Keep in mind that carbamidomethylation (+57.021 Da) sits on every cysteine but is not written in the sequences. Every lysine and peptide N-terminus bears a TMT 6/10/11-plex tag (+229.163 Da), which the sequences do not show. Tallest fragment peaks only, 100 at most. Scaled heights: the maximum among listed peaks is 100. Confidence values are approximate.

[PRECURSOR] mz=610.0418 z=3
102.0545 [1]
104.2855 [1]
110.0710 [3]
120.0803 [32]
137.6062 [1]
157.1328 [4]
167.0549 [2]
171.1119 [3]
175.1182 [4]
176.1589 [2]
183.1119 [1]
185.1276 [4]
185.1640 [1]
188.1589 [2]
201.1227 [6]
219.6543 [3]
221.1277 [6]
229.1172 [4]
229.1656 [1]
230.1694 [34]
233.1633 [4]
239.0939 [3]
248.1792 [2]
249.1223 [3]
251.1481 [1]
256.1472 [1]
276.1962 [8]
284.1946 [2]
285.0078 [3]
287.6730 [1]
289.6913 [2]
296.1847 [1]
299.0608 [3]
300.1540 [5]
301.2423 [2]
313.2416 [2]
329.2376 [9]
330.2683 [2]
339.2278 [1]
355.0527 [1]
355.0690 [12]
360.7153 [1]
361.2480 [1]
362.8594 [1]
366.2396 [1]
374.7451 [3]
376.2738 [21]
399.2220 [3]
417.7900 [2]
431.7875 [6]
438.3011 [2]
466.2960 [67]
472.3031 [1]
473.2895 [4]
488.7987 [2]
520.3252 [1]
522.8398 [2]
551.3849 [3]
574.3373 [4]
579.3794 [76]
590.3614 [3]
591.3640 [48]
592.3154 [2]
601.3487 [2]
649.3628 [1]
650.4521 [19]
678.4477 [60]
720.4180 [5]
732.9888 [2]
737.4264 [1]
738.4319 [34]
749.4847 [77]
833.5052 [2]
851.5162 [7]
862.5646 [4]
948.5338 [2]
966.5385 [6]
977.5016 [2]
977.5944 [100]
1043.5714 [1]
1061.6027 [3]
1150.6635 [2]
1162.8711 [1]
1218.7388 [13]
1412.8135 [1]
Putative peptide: VHLVALDIFTNK 0.99
Molecular formula: C80[13C]8H144N18[15N]2O21
Bonds covered: 10 of 11
Order not shown by the fragments: T10-N11
Ions assigned: 110.0710 -> imm(H), 120.0803 -> imm(F), 157.1328 -> internal-AL-CO, 171.1119 -> internal-VA, 185.1276 -> internal-AL, 201.1227 -> internal-LD-CO, 221.1277 -> internal-FT-CO, 229.1172 -> internal-LD, 230.1694 -> whole tag, 249.1223 -> internal-FT, 251.1481 -> internal-HL, 284.1946 -> internal-LVA, 287.6730 -> y3-NH3++, 296.1847 -> y3++, 300.1540 -> internal-ALD, 301.2423 -> a1, 329.2376 -> b1, 360.7153 -> y4-H2O++, 366.2396 -> b5-H2O++, 376.2738 -> y1, 399.2220 -> internal-VALD, 431.7875 -> b6++, 438.3011 -> a2, 466.2960 -> b2, 472.3031 -> y2-H2O, 473.2895 -> y2-NH3, 551.3849 -> a3, 574.3373 -> y3-NH3, 579.3794 -> b3, 591.3640 -> y3, 650.4521 -> a4, 678.4477 -> b4, 720.4180 -> y4-H2O, 738.4319 -> y4, 749.4847 -> b5, 833.5052 -> y5-H2O, 851.5162 -> y5, 862.5646 -> b6, 948.5338 -> y6-H2O, 966.5385 -> y6, 977.5944 -> b7, 1150.6635 -> y8

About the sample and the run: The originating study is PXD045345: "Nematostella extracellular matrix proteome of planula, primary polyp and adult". Organism of origin: Nematostella vectensis. Sample conditions: material: decellularized mesoglea (extracellular matrix). The digestion used trypsin. Instrument for these spectra: Q Exactive.